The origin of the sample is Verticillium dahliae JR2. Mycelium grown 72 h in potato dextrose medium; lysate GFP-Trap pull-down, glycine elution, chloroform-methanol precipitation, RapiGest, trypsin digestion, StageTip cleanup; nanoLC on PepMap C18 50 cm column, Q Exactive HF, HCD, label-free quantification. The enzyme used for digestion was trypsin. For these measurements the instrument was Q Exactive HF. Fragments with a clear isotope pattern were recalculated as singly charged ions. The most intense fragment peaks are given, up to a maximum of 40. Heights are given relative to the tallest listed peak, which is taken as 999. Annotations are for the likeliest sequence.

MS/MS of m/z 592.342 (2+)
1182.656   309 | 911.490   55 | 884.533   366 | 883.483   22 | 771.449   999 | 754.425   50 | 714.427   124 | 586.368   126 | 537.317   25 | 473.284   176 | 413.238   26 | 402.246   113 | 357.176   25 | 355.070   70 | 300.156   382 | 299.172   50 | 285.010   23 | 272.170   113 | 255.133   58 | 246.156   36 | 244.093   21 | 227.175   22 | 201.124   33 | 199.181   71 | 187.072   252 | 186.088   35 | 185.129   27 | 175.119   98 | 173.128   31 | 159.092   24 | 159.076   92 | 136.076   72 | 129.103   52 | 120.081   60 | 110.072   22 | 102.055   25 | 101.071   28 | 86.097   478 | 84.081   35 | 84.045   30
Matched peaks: y1 +R (175.119); y2 +A (246.156); y4 +GV (402.246); y5 +A (473.284); y6 +L (586.368); y7 +Q (714.427); y8 +G (771.449); y9 +I (884.533); b2 +DA (187.072); b3 +L (300.156); b4 +I (413.238); y8-17 (754.425); a2 (159.076); internal AL (185.129); internal GQ (186.088); internal LI-28 (199.181); internal LI (227.175); internal IGQ (299.172); Q-17 immonium (84.045); L/I immonium (86.097); Q immonium (101.071)
Proposed peptide: DALIGQLAGVAR (secure, 99%)
Mods: none
Theoretical neutral mass: 1182.6721 Da
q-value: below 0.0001
Precursor neutral mass: 1182.669 Da
Order not fixed by the main ion series: D1-A2, G9-V10